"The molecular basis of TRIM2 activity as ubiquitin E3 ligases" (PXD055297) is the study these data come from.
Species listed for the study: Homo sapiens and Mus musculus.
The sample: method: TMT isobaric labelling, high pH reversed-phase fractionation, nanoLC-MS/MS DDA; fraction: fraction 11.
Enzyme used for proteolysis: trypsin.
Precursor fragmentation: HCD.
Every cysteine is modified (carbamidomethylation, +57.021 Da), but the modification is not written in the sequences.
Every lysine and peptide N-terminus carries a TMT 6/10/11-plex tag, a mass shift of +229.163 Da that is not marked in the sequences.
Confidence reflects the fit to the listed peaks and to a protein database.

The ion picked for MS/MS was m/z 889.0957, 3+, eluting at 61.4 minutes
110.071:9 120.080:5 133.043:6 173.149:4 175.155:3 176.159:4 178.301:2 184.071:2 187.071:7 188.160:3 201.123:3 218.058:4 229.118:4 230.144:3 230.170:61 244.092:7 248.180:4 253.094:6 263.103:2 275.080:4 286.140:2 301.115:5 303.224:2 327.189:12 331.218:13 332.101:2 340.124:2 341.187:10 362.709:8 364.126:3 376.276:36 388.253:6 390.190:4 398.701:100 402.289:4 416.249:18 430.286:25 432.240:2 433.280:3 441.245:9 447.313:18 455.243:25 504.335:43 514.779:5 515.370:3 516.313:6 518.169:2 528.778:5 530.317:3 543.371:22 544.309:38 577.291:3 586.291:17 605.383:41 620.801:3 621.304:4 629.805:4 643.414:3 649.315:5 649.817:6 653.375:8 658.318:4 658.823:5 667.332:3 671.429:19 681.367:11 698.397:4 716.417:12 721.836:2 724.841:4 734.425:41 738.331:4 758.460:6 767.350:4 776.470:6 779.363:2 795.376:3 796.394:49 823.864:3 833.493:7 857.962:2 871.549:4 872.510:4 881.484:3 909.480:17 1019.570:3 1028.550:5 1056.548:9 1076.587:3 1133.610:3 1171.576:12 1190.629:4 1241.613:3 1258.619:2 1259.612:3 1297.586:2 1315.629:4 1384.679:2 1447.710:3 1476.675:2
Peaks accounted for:
376.28 y1 +K
447.31 y2 +A
504.34 y3 +G
605.38 y4 +T
734.43 y5 +E
833.49 y6 +V
1076.59 y9 +GEG
1133.61 y10 +G
1190.63 y11 +G
416.25 b1 +W
544.31 b2 +Q
681.37 b3 +H
341.19 b3^2+
796.39 b4 +D
398.70 b4^2+
909.48 b5 +L
455.24 b5^2+
1056.55 b6 +F
528.78 b6^2+
1171.58 b7 +D
586.29 b7^2+
629.81 b8^2+ +S
1315.63 b9 +G
658.32 b9^2+
738.33 b10^2+ +C
823.86 b13^2+ +GGG
430.29 y2-NH3
716.42 y5-H2O
872.51 y7-H2O
779.36 b4-NH3
390.19 b4-NH3^2+
577.29 b7-H2O^2+
620.80 b8-H2O^2+
649.32 b9-H2O^2+
388.25 a1
516.31 a2
653.38 a3
881.48 a5
1028.55 a6
187.07 internal-GE
201.12 internal-DL-CO
218.06 internal-GC
229.12 internal-DL
244.09 internal-GGE
253.09 internal-HD
263.10 internal-FD
275.08 internal-GCG
286.14 internal-EGV
301.12 internal-GGGE
332.10 internal-GCGG
110.07 imm. H
120.08 imm. F
133.04 imm. C(cam)
230.17 whole tag
621.30 b8-H2O^2+ M+1
649.82 b9-H2O^2+ M+1
658.82 b9^2+ M+1
Candidate peptides:
1) WQHDLFDSGCGGGEGVETGAK (prob. 99%)
Calculated mass: 2664.2644 Da
Precursor mass error: +0.3 ppm
Share of listed intensity explained: 79%
Bonds covered: 19 of 20
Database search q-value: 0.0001
Measured neutral mass: 2664.265 Da